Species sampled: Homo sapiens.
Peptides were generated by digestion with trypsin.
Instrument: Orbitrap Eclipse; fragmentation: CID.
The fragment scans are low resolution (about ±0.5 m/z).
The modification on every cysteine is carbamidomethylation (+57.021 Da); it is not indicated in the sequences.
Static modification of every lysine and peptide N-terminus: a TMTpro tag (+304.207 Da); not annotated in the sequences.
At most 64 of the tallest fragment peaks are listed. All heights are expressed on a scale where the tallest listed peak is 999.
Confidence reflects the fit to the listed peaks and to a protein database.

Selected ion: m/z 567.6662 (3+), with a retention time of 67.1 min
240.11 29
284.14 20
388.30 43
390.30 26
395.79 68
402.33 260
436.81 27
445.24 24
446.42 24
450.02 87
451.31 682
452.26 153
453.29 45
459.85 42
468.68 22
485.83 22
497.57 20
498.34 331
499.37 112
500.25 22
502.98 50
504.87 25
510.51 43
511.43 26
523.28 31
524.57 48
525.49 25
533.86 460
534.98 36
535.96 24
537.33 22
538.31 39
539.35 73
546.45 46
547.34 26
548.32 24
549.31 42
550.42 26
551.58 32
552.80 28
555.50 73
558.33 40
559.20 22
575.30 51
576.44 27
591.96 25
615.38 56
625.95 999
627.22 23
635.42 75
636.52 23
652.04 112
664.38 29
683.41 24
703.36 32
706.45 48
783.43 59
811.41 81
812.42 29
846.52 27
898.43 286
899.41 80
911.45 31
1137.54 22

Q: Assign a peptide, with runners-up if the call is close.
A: FYPADPAALK (confidence 99%)

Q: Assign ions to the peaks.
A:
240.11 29 unassigned
284.14 20 unassigned
388.30 43 unassigned
390.30 26 unassigned
395.79 68 unassigned
402.33 260 y5++
436.81 27 unassigned
445.24 24 unassigned
446.42 24 unassigned
450.02 87 b5++
451.31 682 y1+
452.26 153 unassigned
453.29 45 unassigned
459.85 42 y6++
468.68 22 unassigned
485.83 22 unassigned
497.57 20 unassigned
498.34 331 b6++
499.37 112 unassigned
500.25 22 unassigned
502.98 50 unassigned
504.87 25 unassigned
510.51 43 unassigned
511.43 26 unassigned
523.28 31 unassigned
524.57 48 unassigned
525.49 25 unassigned
533.86 460 b7++
534.98 36 unassigned
535.96 24 unassigned
537.33 22 unassigned
538.31 39 unassigned
539.35 73 unassigned
546.45 46 unassigned
547.34 26 unassigned
548.32 24 unassigned
549.31 42 unassigned
550.42 26 unassigned
551.58 32 unassigned
552.80 28 unassigned
555.50 73 unassigned
558.33 40 unassigned
559.20 22 unassigned
575.30 51 unassigned
576.44 27 unassigned
591.96 25 unassigned
615.38 56 b2+
625.95 999 b9++
627.22 23 unassigned
635.42 75 y3+
636.52 23 y3+ isotope
652.04 112 unassigned
664.38 29 unassigned
683.41 24 unassigned
703.36 32 unassigned
706.45 48 y4+
783.43 59 b4+
811.41 81 unassigned
812.42 29 unassigned
846.52 27 unassigned
898.43 286 b5+
899.41 80 b5+ isotope
911.45 31 unassigned
1137.54 22 b8+

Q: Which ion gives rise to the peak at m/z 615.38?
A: You are looking at b2+ at m/z 615.38, which corresponds to the first 2 residues (FY), charge 1+.

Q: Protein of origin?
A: FERM domain-containing protein 5 (FRMD5, Q7Z6J6), residues 96 to 105.